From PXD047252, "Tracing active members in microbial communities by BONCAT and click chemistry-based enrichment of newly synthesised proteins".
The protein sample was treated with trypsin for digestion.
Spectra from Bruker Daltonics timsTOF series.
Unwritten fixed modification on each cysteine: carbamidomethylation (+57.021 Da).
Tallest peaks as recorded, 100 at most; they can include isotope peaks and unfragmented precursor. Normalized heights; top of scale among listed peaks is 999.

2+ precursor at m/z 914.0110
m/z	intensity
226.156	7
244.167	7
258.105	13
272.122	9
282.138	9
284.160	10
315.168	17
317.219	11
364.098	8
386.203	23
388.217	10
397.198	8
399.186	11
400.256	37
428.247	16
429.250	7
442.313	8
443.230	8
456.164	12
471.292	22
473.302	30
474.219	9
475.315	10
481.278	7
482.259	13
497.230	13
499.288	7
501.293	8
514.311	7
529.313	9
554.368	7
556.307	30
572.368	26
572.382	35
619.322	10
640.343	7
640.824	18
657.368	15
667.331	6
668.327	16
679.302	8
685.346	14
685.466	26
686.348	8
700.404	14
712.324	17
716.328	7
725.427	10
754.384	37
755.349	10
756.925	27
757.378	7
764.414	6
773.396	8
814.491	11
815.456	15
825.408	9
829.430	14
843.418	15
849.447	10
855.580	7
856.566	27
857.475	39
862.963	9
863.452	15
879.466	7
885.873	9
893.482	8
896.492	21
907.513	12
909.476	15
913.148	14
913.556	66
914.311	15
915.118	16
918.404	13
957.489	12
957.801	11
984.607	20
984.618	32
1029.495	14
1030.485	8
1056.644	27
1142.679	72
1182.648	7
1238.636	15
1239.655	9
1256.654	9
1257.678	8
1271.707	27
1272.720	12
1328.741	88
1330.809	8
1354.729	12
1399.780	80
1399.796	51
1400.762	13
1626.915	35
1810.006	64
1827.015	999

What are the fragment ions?
1827.015 (precursor), 1328.741 (y13), 1399.780 (y14), 1142.679 (y11), 857.475 (y17 2+), 400.256 (a4), 754.384 (b8-H2O), 572.382 (y5), 1626.915 (y16), 556.307 (b6), 473.302 (y4), 756.925 (y15 2+), 1271.707 (y12), 685.466 (y6), 386.203 (internal-SNIA), 471.292 (a5), 984.607 (y9), 315.168 (b3), 428.247 (b4), 668.327 (b7-NH3), 843.418 (b9), 1238.636 (b13-NH3), 700.404 (y14 2+), 1029.495 (b11), 685.346 (b7), 482.259 (b5-NH3), 1272.720 (y12 isotope), 1354.729 (b14), 755.349 (b8-NH3), 825.408 (b9-H2O), 686.348 (b7 isotope), 499.288 (b5), 855.580 (y8), 429.250 (b4 isotope), 226.156 (y2-H2O), 554.368 (y5-H2O), 244.167 (y2), 481.278 (b5-H2O), 667.331 (b7-H2O)

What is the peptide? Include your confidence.
LSNIAGESAEGLLVTKPK
Confidence: almost certain